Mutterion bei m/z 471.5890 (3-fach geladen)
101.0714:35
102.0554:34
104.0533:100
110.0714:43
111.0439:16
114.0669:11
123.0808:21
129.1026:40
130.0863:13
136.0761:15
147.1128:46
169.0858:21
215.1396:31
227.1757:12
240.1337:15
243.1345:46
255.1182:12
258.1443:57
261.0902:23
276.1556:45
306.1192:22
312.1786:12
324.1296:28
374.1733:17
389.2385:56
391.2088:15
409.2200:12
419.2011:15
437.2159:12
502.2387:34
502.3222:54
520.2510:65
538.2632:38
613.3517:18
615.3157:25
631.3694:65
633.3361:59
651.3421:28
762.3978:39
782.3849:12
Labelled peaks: 102.0554 (a1); 104.0533 (Imm-M); 110.0714 (Imm-H); 129.1026 (y1-H2O); 130.0863 (y1-NH3); 147.1128 (y1); 215.1396 (internal LT); 227.1757 (internal LL); 243.1345 (internal EL); 258.1443 (y2-H2O); 261.0902 (internal ME); 276.1556 (y2); 306.1192 (b3-H2O); 324.1296 (b3); 374.1733 (internal LME); 389.2385 (y3); 409.2200 (a4); 419.2011 (b4-H2O); 437.2159 (b4); 502.3222 (y4); 520.2510 (b5-H2O); 538.2632 (b5); 613.3517 (y5-H2O); 631.3694 (y5); 633.3361 (b6-H2O); 651.3421 (b6); 762.3978 (y6); 782.3849 (b7)
Possible sequences:
1. EGHLTLMELLEK - almost certain
Mods: none; Molecular formula: C62H105N15O20S; Monoisotopic mass: 1411.7381 Da; Precursor error: +5.0 ppm; Matched intensity: 82%; Bonds covered: 9 of 11; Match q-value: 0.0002; Source protein: Dihydroorotase (pyrC, B0MGI9); Residues: 340-351; Protein's organism: Anaerostipes caccae; Observed mass: 1411.745 Da; Order not shown by the fragments: E1-H3

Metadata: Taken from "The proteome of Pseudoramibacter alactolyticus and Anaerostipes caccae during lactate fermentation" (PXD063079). The study covers Anaerostipes caccae and Pseudoramibacter alactolyticus. Experimental condition: material: cells; time: mid-exponential phase. Digestion: trypsin. Mass spectrometer: Q Exactive. Fragmentation method: HCD.